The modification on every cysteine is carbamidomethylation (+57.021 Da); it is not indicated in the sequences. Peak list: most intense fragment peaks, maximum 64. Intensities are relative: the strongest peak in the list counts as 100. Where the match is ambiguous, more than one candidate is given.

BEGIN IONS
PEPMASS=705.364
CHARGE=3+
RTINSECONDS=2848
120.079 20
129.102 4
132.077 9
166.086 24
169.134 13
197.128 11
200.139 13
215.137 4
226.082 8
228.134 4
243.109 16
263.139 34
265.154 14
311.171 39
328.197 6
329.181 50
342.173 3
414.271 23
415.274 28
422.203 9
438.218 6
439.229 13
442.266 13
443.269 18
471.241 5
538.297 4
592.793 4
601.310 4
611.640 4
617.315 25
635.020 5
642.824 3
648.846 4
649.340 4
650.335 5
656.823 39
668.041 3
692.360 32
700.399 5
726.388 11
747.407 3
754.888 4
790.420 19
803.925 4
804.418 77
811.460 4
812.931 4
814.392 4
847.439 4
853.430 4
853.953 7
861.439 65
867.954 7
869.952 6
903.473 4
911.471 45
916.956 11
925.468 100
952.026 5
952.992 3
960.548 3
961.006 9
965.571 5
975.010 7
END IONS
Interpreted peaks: 166.086 is y1 +F, 265.154 is y2 +V, 814.392 is b6, 592.793 is b9(2+) +LEQ, 656.823 is b10(2+) +Q, 754.888 is b12(2+) +VP, 804.418 is b13(2+) +V, 861.439 is b14(2+) +N, 925.468 is b15(2+) +Q, 975.010 is b16(2+) +V, 916.956 is b15-NH3(2+), 311.171 is PVN internal, 439.229 is PVNQ internal, 538.297 is PVNQV internal, 120.079 is imm(F)
Peptide: DWARERLEQQVPVNQVF - 0.99
Modified residues: none
Molecular formula: C94H144N28O28
Monoisotopic mass: 2113.0705 Da
Matched intensity: 45%
Bond coverage: 8 of 16
Source protein: Large ribosomal subunit protein uL3 (RPL3, P39023)
Position in protein: 195-211
Taxon: Homo sapiens
Residues whose order the peaks leave open: D1-R6, L7-Q9, V11-P12

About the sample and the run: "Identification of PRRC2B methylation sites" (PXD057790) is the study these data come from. The sample derives from Homo sapiens. Experimental condition: strain: HEK 293T; extract: chymotrypsin digest. Digestion of the proteins employed chymotrypsin. For these measurements the instrument was Q Exactive and fragmentation was done by HCD.